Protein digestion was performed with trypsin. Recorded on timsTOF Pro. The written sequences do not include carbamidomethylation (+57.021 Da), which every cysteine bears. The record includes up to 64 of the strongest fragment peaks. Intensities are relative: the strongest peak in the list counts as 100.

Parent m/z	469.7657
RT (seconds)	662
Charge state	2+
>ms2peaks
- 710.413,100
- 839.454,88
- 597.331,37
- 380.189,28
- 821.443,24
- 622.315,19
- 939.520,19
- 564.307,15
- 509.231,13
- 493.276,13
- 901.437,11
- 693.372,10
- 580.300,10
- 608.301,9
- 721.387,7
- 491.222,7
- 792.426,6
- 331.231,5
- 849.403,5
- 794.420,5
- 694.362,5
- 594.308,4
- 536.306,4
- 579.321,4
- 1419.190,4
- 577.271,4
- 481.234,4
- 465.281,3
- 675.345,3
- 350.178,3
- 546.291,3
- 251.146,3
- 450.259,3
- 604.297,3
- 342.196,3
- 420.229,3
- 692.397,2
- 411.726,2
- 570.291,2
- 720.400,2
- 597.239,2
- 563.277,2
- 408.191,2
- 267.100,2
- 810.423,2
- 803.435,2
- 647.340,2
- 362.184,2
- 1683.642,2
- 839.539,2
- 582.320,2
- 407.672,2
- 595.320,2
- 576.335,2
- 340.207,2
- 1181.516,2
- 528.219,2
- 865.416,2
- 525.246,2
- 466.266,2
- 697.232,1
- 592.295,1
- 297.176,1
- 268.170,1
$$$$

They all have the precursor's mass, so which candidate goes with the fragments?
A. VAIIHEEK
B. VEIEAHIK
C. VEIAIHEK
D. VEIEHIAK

VEIEHIAK, candidate D. Tally of matched b and y ions: 3 for A, 6 for B, 6 for C and 9 for D.

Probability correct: 0.99
Labelled peaks: 331.231 is y(3); 597.331 is y(5); 710.413 is y(6); 839.454 is y(7); 420.229 is y(7)²⁺; 342.196 is b(3); 608.301 is b(5); 721.387 is b(6); 792.426 is b(7); 579.321 is y(5)-H2O; 580.300 is y(5)-NH3; 692.397 is y(6)-H2O; 821.443 is y(7)-H2O; 411.726 is y(7)-NH3²⁺; 251.146 is internal HI; 380.189 is internal IEH; 493.276 is internal IEHI; 509.231 is internal EIEH